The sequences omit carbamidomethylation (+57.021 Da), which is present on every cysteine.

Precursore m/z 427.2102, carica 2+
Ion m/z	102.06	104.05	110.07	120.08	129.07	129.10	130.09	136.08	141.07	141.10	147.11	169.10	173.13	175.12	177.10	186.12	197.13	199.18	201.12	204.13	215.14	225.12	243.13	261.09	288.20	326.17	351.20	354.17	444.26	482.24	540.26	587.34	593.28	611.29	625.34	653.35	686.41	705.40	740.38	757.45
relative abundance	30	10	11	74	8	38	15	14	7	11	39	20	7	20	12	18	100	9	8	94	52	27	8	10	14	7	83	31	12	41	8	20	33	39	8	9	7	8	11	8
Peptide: ELEMFGK
Confidence: confident, 99%
Formula: C38H60N8O12S
Monoisotopic mass: 852.4051 Da
Precursor error: +0.8 ppm
Explained intensity: 65%
Bond coverage: 5 of 6
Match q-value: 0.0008
Precursor neutral mass: 852.406 Da
Ions assigned:
y2	204.13
y3	351.20
immonium F	120.08
a2	215.14
y4	482.24
y5	611.29
y1	147.11
y1-H2O	129.10
y5-H2O	593.28
b3-H2O	354.17
a1	102.06
b2-H2O	225.12
y2-H2O	186.12
y1-NH3	130.09
EM internal	261.09
immonium M	104.05
b2	243.13

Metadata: Organism of origin: Homo sapiens. Recorded for this sample: strain: HEK-293T; material: cells; genotype: Flag empty vector; treatment: anti-Flag immunoprecipitation; time: 48 h after transfection; extract: Flag M2-agarose pull-down, SDS-PAGE. The sample was digested using trypsin. The fragmentation method was HCD, and the measurements were made on Orbitrap Fusion Lumos.